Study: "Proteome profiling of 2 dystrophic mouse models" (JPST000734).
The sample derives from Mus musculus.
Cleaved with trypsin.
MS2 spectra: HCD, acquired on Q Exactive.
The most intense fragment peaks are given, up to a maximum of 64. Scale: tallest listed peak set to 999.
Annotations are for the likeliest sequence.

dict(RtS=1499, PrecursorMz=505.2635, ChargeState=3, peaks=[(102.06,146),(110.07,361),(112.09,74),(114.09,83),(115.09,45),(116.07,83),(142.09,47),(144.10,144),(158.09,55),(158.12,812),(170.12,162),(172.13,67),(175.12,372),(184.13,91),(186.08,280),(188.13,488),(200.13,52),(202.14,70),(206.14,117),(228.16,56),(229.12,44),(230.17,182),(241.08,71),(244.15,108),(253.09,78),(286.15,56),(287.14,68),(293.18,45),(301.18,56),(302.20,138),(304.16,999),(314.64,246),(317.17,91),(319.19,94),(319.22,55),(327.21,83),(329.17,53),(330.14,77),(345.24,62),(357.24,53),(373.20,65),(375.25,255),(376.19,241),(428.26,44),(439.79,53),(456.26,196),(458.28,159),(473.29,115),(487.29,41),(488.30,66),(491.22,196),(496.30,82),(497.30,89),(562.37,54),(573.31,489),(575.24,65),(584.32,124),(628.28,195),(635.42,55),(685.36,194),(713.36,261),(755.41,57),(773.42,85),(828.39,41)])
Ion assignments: 175.12 -> y1 | 376.19 -> y3 | 491.22 -> y4 | 628.28 -> y5 | 314.64 -> y5²⁺ | 828.39 -> y7 | 458.28 -> b1 | 573.31 -> b2 | 773.42 -> b4 | 158.09 -> y1-NH3 | 755.41 -> b4-H2O | 110.07 -> immonium H | 112.09 -> immonium R-NH3 | 230.17 -> intact tag
Best candidate: [+229.1629]-K[+100.0160]DLSIHDNSR
Probability: 90%
Modifications: a TMT 6/10/11-plex tag on the N-terminus and succinylation on K1
Molecular formula: C60[13C]4H105N18[15N]O23
Error: -3.2 ppm
Cleavages seen: 8 of 9
Protein: Protein unc-45 homolog B (Unc45b, Q8CGY6)
Location: 310-319
Species: Mus musculus
Observed mass: 1512.769 Da
Residues whose order the peaks leave open: N8-S9